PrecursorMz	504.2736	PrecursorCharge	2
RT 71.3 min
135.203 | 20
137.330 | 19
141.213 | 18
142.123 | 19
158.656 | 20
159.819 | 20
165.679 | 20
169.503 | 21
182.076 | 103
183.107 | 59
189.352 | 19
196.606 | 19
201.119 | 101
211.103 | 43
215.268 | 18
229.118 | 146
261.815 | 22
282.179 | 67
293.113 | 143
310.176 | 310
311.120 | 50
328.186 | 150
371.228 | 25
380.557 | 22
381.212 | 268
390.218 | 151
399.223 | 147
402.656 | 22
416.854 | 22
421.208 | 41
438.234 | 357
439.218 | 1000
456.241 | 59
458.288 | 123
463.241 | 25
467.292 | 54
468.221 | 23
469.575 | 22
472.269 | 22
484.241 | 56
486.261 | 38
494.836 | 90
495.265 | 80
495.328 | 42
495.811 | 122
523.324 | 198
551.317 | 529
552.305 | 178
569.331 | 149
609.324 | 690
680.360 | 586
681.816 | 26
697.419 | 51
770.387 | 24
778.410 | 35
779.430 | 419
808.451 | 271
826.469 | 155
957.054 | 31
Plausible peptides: {"EVVAGIKEY": 0.99}
PTMs: none
Calculated monoisotopic mass: 1006.5335 Da
Error: -0.9 ppm
Matched intensity: 79%
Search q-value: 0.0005
Precursor neutral mass: 1006.533 Da
Residues the ladder does not order: E1-V2
Marked peaks:
y3	439.22
y5	609.32
y6	680.36
b6-H2O	551.32
y7	779.43
b5-H2O	438.23
b3-H2O	310.18
b8-H2O	808.45
b4-H2O	381.21
y4	552.31
b8	826.47
y7 2+	390.22
b3	328.19
b6	569.33
b4	399.22
b2	229.12
y2-H2O	293.11
prec-H2O 2+	495.27
b5	456.24
b7	697.42
y2	311.12
y3-H2O	421.21
a4	371.23

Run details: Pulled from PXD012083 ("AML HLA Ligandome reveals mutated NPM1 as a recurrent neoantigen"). The specimen is from Homo sapiens. Recorded for this sample: material: peripheral blood mononuclear cells; clinical group: acute myeloid leukemia; extract: HLA-bound peptides (immunoprecipitation). Prep note: protease digestion skipped. Ions fragmented via CID.